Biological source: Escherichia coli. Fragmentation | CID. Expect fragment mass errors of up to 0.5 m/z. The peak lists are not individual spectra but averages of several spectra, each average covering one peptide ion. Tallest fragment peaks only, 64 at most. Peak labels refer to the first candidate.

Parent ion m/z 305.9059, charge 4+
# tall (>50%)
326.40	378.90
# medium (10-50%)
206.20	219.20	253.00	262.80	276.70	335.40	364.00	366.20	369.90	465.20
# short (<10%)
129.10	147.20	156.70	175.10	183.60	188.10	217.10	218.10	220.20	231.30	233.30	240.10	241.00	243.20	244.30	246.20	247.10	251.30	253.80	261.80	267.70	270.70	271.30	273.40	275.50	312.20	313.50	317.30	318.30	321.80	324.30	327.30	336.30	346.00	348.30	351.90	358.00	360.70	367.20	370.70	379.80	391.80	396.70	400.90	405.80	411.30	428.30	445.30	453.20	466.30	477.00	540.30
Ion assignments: [(175.10, "y(1)"), (206.20, "y(3)^2"), (253.00, "y(6)^3"), (276.70, "b(5)^2"), (312.20, "y(2)"), (326.40, "y(5)-H2O^2"), (335.40, "y(5)^2"), (366.20, "b(3)"), (367.20, "b(3) iso1"), (369.90, "y(6)-H2O^2 or y(9)^3"), (378.90, "y(6)^2"), (411.30, "y(3)"), (465.20, "b(4)"), (466.30, "b(4) iso1"), (540.30, "y(4)")]
Putative peptide: LHDVSEEVHR
Reliability: 0.99
Elemental formula: C51H81N17O18; Calculated mass: 1219.5945 Da; Source protein: RNA polymerase sigma factor RpoD (rpoD, P00579); Species: Escherichia coli